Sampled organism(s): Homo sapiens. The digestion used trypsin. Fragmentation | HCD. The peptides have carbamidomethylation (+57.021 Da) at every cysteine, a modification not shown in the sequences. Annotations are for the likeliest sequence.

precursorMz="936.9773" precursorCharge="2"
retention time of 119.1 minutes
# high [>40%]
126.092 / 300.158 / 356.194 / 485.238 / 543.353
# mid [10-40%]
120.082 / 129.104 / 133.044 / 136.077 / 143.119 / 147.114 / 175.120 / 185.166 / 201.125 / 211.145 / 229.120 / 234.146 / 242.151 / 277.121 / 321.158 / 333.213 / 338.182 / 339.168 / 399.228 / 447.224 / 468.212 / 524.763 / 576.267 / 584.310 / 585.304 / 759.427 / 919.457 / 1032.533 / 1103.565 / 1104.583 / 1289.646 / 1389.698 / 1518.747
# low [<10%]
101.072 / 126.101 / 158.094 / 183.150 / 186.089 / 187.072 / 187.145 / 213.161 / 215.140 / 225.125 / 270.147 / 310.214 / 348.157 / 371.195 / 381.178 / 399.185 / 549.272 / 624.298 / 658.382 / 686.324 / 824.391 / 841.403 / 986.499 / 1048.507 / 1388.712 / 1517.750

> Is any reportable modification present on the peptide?
Yes, this peptide has acetylation on the N-terminus.

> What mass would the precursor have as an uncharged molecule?
A neutral mass of 1871.940 Da follows from (m/z − 1.00728) × 2.

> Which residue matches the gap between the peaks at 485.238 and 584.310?
Taking the difference yields 99.072, in agreement with valine (V), residue mass 99.068.

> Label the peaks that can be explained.
356.19: b3; 543.35: y5; 485.24: b4; 234.15: y2; 1289.65: y12; 919.46: y8; 584.31: b5; 333.21: y3; 338.18: b3-H2O; 129.10: y1-H2O; 211.15: PL internal; 339.17: b3-NH3; 185.17: LV-CO internal; 147.11: y1; 229.12: EV internal; 133.04: imm. C(cam); 1032.53: y9; 1103.57: y10; 201.13: EV-CO internal; 1518.75: y14 M+1; 759.43: y7; 468.21: b4-NH3; 1517.75: y14; 213.16: LV internal; 624.30: b6-NH3; 1388.71: y13; 183.15: PL-CO internal; 824.39: b8-NH3; 371.20: GEAI internal; 841.40: b8; 658.38: y6; 310.21: PLV internal; 187.07: GE internal

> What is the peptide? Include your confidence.
(+42.01)-NAKEVGEAICTDPLVSK [95%]

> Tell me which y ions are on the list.
y1, y2, y3, y5, y6, y7, y8, y9, y10, y12, y13 and y14.

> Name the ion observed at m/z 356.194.
m/z 356.194 is assigned as b3, that is, the first 3 residues (NAK), charge 1+.

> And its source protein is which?
Succinate-semialdehyde dehydrogenase, mitochondrial (ALDH5A1, P51649), residues 263 to 279.